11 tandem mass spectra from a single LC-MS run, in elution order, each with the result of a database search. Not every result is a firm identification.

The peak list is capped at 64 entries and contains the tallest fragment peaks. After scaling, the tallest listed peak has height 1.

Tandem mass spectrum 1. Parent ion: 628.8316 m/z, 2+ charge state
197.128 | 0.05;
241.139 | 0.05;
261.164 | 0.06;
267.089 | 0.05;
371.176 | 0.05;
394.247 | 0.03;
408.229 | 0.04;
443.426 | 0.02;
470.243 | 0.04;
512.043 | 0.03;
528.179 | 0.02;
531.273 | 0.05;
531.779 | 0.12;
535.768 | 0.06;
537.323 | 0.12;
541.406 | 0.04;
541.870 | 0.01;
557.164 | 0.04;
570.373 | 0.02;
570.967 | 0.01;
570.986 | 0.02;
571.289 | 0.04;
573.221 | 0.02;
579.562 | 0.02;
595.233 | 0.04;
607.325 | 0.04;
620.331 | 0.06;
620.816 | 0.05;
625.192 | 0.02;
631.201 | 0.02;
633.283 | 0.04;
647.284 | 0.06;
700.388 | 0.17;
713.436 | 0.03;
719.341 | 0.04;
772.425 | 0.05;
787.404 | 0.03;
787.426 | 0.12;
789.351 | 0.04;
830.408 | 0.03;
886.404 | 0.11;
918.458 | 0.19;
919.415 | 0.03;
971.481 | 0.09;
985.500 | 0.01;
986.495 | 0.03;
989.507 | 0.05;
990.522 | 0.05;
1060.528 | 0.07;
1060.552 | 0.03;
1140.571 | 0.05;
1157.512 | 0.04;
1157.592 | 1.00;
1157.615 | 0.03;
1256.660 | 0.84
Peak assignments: y10 = 1157.592 | prec = 1256.660 | y7 = 918.458 | y5 = 700.388 | y6 = 787.426 | y4 = 537.323 | y8-H2O = 971.481 | y9 = 1060.528 | prec-NH3^2 = 620.331 | b2 = 197.128 | y8 = 989.507 | y10-NH3 = 1140.571 | int. PAAM = 371.176 | b5 = 470.243 | b9 = 985.500
Assignment: VPAAMSYHKPR, probability 99%

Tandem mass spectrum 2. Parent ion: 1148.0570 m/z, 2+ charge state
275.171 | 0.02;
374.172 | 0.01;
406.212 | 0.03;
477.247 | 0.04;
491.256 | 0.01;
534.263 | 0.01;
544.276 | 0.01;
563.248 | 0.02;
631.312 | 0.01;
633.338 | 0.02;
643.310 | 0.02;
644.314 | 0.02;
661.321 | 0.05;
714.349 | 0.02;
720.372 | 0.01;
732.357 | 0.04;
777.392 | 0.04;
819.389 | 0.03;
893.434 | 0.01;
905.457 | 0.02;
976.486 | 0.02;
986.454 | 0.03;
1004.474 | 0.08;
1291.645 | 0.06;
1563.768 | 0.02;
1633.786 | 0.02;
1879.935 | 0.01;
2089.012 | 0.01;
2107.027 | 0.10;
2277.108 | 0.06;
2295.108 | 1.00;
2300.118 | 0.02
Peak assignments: prec = 2295.108 | y21 = 2107.027 | b10 = 1004.474 | y13 = 1291.645 | b6 = 661.321 | y8 = 777.392 | y4 = 477.247 | b7 = 732.357 | b10-H2O = 986.454 | b8 = 819.389 | y3 = 406.212 | y2 = 275.171 | y16 = 1563.768 | y6 = 633.338 | y10 = 976.486 | b7-H2O = 714.349 | y9 = 905.457 | b6-H2O = 643.310 | y7 = 720.372 | int. PEFVA = 544.276 | int. PEFVAS = 631.312 | y21-H2O = 2089.012 | int. PEF = 374.172
Assignment: TSPEFVASGQPFAAQGSGVAMQK, probability 99%

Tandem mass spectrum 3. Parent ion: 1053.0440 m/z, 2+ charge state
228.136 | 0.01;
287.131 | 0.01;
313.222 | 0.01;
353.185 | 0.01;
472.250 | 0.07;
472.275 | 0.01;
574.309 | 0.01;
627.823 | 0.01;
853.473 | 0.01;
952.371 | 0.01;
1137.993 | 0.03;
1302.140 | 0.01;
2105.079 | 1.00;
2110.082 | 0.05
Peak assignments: prec = 2105.079 | y4 = 472.250
Assignment: ALGVQASGPAPADTLFHPEAR, probability 60%

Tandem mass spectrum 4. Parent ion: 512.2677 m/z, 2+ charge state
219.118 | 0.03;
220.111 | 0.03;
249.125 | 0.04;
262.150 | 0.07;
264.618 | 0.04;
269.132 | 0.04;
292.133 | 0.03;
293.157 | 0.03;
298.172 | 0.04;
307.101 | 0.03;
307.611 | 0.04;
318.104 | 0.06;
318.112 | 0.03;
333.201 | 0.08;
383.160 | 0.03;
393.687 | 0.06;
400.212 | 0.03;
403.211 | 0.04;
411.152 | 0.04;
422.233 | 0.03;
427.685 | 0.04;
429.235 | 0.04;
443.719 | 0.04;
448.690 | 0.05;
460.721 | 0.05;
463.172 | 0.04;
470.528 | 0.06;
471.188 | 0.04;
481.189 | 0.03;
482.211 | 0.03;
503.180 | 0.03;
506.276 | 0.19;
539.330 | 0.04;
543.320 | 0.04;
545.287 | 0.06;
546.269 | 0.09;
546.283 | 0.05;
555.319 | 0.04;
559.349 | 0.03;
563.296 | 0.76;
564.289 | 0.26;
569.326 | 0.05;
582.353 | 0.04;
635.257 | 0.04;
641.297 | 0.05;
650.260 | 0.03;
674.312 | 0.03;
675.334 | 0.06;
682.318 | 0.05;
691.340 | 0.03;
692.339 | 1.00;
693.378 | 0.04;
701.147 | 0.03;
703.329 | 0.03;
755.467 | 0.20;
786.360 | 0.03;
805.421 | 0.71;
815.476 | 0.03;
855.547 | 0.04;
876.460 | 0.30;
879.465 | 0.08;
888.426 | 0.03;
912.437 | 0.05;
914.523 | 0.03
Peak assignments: y6 = 692.339 | y5 = 563.296 | y8 = 876.460 | y4 = 506.276 | y5-NH3 = 546.269
Assignment: FIAEGAIM[Oxidation]R, probability 55%; FAIEGAIM[Oxidation]R, probability 20%
Two adjacent residues could be the other way round.

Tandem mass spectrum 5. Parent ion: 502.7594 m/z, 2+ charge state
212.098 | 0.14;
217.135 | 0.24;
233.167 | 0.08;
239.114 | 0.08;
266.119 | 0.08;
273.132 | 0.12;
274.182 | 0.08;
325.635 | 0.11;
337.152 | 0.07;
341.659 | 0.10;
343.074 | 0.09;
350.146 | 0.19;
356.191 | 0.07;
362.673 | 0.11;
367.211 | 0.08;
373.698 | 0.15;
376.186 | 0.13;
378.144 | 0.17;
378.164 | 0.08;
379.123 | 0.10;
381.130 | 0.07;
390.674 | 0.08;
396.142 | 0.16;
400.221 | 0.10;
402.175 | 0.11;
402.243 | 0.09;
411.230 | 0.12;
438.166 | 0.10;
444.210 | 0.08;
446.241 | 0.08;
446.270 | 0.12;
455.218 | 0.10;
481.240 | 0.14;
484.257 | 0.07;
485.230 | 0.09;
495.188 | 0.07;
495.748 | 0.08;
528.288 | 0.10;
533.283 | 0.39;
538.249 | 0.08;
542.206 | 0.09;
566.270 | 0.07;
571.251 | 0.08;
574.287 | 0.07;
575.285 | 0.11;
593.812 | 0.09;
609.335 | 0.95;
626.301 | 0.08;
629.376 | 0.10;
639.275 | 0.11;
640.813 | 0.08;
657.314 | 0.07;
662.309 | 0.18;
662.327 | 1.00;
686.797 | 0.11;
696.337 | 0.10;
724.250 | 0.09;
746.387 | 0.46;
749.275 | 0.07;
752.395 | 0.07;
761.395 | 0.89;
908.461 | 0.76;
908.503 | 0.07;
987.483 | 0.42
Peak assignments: -
Assignment: none found

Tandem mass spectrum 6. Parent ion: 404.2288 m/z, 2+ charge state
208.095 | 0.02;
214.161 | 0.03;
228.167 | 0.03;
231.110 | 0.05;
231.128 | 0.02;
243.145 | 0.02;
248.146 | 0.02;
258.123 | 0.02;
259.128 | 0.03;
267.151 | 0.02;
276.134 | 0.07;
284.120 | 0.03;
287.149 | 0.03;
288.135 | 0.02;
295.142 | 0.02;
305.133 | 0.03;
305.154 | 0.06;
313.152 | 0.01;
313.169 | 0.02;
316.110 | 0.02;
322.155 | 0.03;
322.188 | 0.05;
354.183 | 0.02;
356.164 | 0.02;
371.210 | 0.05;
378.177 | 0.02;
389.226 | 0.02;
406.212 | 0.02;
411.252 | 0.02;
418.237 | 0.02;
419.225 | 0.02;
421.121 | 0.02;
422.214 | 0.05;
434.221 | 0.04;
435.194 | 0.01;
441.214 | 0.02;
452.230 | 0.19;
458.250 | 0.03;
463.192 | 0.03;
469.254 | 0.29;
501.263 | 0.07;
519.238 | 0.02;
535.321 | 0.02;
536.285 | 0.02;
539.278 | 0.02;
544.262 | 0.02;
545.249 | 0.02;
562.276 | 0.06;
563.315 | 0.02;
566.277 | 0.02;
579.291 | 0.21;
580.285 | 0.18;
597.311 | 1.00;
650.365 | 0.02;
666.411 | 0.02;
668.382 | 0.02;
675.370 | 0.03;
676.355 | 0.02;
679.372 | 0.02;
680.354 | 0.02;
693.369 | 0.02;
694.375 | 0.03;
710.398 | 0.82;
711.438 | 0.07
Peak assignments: -
Assignment: none found

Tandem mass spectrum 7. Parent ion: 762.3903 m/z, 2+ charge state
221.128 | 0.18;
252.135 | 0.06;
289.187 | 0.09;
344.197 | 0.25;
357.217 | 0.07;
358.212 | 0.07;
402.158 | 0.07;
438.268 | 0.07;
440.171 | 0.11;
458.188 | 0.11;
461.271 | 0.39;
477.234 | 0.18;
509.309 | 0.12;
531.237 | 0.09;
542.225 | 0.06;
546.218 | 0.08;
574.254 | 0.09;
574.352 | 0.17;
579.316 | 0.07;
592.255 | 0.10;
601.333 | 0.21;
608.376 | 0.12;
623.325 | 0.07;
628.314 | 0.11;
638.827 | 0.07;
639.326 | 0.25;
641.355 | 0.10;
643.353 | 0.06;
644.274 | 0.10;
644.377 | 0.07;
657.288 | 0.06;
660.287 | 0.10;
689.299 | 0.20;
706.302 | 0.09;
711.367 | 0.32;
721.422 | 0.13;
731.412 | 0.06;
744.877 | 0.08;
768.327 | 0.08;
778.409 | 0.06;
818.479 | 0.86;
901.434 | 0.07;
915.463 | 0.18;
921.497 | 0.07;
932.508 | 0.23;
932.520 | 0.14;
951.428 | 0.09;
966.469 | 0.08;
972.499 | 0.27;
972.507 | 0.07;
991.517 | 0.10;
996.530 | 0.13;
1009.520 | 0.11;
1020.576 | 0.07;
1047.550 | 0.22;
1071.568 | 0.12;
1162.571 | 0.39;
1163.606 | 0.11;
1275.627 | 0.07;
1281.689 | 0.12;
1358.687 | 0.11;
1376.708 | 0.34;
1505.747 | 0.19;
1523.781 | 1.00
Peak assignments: -
Assignment: no reliable match

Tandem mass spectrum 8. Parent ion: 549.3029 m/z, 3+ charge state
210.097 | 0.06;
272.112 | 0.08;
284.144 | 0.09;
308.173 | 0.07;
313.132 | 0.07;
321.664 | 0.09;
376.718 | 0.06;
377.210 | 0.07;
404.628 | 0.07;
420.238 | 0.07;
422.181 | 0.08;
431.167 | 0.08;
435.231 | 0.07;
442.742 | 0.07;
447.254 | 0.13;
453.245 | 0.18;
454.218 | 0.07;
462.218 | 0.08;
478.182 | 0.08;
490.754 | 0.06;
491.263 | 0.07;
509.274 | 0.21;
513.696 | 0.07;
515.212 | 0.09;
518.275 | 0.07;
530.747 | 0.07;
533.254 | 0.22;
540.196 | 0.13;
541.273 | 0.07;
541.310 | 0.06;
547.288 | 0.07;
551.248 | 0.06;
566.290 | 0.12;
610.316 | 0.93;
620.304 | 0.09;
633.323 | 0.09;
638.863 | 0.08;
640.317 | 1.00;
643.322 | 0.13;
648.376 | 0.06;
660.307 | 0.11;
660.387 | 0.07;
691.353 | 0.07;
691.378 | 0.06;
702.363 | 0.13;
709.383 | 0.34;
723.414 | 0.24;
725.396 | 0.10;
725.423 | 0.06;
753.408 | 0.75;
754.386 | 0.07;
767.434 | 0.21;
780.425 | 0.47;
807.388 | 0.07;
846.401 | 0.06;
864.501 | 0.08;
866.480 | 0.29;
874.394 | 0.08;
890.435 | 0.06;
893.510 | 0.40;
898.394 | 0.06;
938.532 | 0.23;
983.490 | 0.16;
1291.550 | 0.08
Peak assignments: b5 = 640.317 | y5 = 610.316 | b6 = 753.408 | y7 = 780.425 | y8 = 893.510 | y6 = 709.383 | b7 = 866.480 | y4 = 509.274 | y8^2 = 447.254 | b3-NH3 = 308.173 | b6^2 = 377.210 | y4-H2O = 491.263 | y6-H2O = 691.378
Assignment: ARPWEILAVTFTNK, probability 90%

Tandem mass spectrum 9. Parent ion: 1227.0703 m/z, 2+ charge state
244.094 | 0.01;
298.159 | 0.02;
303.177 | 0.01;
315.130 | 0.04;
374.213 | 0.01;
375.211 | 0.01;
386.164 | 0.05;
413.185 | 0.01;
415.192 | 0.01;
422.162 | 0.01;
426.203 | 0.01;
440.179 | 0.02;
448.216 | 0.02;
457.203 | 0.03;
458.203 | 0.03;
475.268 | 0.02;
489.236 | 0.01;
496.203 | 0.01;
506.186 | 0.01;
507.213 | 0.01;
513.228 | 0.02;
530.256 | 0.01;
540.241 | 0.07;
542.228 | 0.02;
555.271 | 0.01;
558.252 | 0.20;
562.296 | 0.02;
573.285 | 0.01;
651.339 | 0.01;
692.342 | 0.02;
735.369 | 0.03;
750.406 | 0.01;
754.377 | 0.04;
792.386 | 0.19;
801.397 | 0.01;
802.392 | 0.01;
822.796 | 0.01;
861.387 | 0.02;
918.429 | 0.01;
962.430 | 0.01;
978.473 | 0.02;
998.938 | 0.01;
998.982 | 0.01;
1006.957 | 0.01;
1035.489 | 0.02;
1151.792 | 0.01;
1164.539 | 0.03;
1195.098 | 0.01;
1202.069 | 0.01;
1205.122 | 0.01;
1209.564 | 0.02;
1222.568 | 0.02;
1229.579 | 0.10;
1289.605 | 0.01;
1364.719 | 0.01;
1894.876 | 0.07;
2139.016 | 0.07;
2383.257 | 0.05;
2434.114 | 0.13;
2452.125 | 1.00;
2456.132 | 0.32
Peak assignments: -
Assignment: not identified
Several fragments fit a peptide of similar m/z: DQAAATPVYEEIEGWTESTAGAR [z=2] - b2 = 244.094 | y3 = 303.177 | b3 = 315.130 | y4 = 374.213 | b4 = 386.164 | b5 = 457.203 | b6 = 558.252 | y6 = 562.296 | b8 = 754.377 | y8 = 792.386 | y10 = 1035.489 | y17 = 1894.876

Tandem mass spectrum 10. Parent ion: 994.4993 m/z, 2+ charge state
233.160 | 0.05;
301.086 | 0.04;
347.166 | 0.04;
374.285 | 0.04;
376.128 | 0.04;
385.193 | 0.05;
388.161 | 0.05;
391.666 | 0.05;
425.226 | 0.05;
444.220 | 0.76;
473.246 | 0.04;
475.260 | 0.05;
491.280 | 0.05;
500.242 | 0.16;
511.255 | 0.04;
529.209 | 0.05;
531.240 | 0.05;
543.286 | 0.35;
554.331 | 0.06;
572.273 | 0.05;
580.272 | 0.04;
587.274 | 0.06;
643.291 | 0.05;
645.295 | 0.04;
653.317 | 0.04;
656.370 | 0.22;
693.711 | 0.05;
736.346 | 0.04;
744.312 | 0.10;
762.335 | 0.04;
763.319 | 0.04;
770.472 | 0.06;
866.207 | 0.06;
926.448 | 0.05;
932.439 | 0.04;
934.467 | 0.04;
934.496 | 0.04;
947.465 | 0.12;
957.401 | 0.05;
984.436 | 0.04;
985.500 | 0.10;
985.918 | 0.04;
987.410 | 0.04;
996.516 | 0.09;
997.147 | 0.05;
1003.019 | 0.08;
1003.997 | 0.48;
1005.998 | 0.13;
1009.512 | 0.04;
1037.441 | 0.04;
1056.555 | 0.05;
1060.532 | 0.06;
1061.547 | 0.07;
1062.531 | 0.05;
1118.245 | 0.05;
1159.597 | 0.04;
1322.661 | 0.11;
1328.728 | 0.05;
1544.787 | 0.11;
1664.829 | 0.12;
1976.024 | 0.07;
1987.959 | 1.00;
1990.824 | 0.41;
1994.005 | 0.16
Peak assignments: y4 = 444.220 | y5 = 543.286 | y6 = 656.370 | b15 = 1544.787 | prec-H2O^2 = 985.500 | b7-H2O = 744.312 | y10 = 1056.555 | b4 = 388.161 | y3 = 347.166 | b9 = 932.439 | b7 = 762.335
Assignment: GGSWIC[Carbamidomethyl]TGLDATIIVPGDR, probability 90%

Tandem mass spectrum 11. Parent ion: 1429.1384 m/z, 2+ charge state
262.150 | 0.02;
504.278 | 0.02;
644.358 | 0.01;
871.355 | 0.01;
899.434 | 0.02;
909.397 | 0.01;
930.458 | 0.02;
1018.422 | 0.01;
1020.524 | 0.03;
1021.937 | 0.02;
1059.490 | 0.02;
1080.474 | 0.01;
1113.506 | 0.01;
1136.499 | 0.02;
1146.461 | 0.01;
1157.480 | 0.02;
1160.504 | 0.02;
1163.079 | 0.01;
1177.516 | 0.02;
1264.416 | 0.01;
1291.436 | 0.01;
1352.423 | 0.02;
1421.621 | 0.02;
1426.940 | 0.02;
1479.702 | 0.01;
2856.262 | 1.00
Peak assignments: -
Assignment: unassigned

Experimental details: Organism(s): Caulobacter vibrioides NA1000. Recorded for this sample: strain: NA1000; material: whole cells. The proteins had been digested by trypsin. Analysis was carried out on timsTOF Pro.